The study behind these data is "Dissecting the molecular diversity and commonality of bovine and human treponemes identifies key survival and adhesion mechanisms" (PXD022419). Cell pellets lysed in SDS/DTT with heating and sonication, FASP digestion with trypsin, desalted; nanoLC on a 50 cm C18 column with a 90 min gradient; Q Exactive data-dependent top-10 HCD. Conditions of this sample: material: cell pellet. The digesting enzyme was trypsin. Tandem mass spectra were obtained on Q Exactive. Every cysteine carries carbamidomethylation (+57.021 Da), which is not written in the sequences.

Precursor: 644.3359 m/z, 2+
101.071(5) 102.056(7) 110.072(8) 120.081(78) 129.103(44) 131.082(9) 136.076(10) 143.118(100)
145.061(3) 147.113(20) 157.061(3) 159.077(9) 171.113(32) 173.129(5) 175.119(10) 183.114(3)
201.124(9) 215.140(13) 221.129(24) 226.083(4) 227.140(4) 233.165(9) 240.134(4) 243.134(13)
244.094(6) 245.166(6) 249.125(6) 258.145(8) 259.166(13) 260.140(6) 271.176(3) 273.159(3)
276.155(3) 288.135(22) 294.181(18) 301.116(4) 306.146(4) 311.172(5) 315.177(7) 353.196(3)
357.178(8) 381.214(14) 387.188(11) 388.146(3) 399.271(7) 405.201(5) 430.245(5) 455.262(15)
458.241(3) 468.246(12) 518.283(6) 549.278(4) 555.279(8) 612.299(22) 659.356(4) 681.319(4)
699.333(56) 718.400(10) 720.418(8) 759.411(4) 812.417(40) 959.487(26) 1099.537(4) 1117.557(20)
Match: GIGTFLSGSSSFK [99%]
Molecular formula: C58H90N14O19
Calculated monoisotopic mass: 1286.6507 Da
Bonds covered: 10 of 12
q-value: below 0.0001
Neutral mass: 1286.657 Da
Matched peaks: {"147.113": "y(1) +K", "294.181": "y(2) +F", "381.214": "y(3) +S", "468.246": "y(4) +S", "555.279": "y(5) +S", "612.299": "y(6) +G", "699.333": "y(7) +S", "812.417": "y(8) +L", "959.487": "y(9) +F", "1117.557": "y(11) +GT", "171.113": "b(2) +GI", "129.103": "y(1)-H2O", "681.319": "y(7)-H2O", "1099.537": "y(11)-H2O", "311.172": "b(4)-H2O", "458.241": "b(5)-H2O", "143.118": "a(2)", "131.082": "internal-GT-CO", "145.061": "internal-SG", "159.077": "internal-GT", "173.129": "internal-LS-CO", "183.114": "internal-LS-H2O", "201.124": "internal-LS", "221.129": "internal-TF-CO", "240.134": "internal-LSG-H2O", "249.125": "internal-TF", "258.145": "internal-LSG", "288.135": "internal-GTF-H2O", "306.146": "internal-GTF", "120.081": "imm F"}